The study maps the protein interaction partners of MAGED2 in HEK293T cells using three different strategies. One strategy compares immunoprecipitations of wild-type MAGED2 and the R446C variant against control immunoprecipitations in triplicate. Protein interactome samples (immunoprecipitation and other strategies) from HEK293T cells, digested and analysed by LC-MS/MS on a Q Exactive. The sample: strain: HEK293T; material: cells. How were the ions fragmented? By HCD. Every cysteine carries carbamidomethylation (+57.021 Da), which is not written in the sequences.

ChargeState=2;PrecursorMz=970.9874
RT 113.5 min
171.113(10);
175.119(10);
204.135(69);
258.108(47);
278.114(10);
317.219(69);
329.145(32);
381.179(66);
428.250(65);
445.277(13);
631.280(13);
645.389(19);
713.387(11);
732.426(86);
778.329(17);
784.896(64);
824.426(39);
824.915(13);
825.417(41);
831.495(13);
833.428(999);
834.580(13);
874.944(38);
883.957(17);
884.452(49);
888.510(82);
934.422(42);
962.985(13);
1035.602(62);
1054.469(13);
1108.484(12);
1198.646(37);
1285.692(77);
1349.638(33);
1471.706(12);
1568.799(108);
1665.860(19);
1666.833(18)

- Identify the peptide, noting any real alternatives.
  SSTPPGESYFGVSSLQLKG
Confidence: secure, 99%
Other candidates: none close

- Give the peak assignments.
  833.428: y16 2+; 1568.799: y15; 732.426: y7; 888.510: y9; 1285.692: y12; 204.135: y2; 317.219: y3; 381.179: internal PPGE; 428.250: y4-NH3; 784.896: y15 2+; 258.108: b3-H2O; 824.426: y16-H2O 2+; 874.944: y17-H2O 2+; 1198.646: y11; 1665.860: y16; 645.389: y6; 883.957: y17 2+; 445.277: y4; 824.915: y16-NH3 2+; 831.495: y8